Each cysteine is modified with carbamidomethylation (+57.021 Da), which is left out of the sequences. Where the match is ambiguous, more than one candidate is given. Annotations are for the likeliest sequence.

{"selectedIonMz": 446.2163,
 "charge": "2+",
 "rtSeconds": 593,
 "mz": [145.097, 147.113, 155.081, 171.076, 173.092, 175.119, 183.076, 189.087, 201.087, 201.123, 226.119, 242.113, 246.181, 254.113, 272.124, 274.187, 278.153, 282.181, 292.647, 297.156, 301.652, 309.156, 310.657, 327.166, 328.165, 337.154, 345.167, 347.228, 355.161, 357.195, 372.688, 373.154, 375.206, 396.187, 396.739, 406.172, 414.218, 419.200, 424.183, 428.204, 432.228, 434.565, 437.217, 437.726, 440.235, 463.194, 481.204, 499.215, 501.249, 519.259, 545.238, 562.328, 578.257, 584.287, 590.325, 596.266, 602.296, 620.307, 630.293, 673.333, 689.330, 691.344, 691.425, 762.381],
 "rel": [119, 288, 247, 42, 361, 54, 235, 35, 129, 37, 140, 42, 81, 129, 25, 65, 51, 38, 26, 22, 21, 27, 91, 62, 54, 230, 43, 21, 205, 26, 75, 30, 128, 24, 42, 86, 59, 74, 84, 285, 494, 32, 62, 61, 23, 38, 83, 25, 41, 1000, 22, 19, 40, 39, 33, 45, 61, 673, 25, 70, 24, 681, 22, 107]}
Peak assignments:
- y1 +K, 147.11
- y2 +M, 278.15
- y3 +P, 375.21
- y4 +G, 432.23
- y5 +S, 519.26
- y6 +T, 620.31
- y6^2, 310.66
- y7 +A, 691.34
- y8 +A, 762.38
- b2 +EA, 201.09
- b3 +A, 272.12
- y3-H2O, 357.20
- y4-H2O, 414.22
- y5-H2O, 501.25
- y6-H2O, 602.30
- y6-H2O^2, 301.65
- y7-H2O, 673.33
- y8-H2O^2, 372.69
- b2-H2O, 183.08
- b3-H2O, 254.11
- b4-H2O, 355.16
- b6-H2O, 499.22
- b7-H2O, 596.27
- a2, 173.09
- GP internal, 155.08
- TS-H2O internal, 171.08
- TS internal, 189.09
- SGP internal, 242.11
- SGPM internal, 373.15
Top candidate: EAATSGPMK, 99%
Modifications: none; Molecular formula: C36H62N10O14S; Mass error: +1.4 ppm; Share of listed intensity explained: 72%; Backbone bonds with an ion: 8 of 8; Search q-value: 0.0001; Protein match: Glyceraldehyde-3-phosphate dehydrogenase (GAPDH1, A0A125YJ40); Position in protein: 415-423; Precursor neutral mass: 890.418 Da; Order not shown by the fragments: none

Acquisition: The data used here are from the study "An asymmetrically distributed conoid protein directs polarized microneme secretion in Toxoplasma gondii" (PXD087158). Source organism: Toxoplasma gondii ME49. Conditions of this sample: extract: streptavidin enrichment of biotinylated proteins, in-gel tryptic digest. Enzyme: trypsin.